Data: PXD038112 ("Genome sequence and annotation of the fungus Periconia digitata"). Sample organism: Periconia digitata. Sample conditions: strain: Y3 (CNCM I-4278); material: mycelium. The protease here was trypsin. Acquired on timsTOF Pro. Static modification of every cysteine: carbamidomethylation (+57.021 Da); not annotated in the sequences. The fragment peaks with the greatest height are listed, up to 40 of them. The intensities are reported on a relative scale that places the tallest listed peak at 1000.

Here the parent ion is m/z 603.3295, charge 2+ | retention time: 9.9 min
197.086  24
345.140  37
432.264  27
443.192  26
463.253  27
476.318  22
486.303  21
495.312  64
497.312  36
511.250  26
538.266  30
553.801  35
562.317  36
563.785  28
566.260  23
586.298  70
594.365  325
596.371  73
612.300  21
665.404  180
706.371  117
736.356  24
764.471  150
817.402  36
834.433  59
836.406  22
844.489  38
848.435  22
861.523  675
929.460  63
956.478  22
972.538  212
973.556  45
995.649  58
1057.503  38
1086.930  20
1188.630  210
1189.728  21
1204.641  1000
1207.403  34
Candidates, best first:
1. TDQPVAPPKPR, probability 99%
Chemical formula: C53H88N16O16
Error: -9.9 ppm
Intensity explained: 42%
Bond coverage: 5 of 10
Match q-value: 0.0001
Taxon: Periconia digitata
Order not shown by the fragments: T1-Q3, P8-R11
Interpreted peaks:
345.14 b3
497.31 y4
594.37 y5
612.30 b6
665.40 y6
764.47 y7
844.49 y8-NH3
861.52 y8
972.54 y9-NH3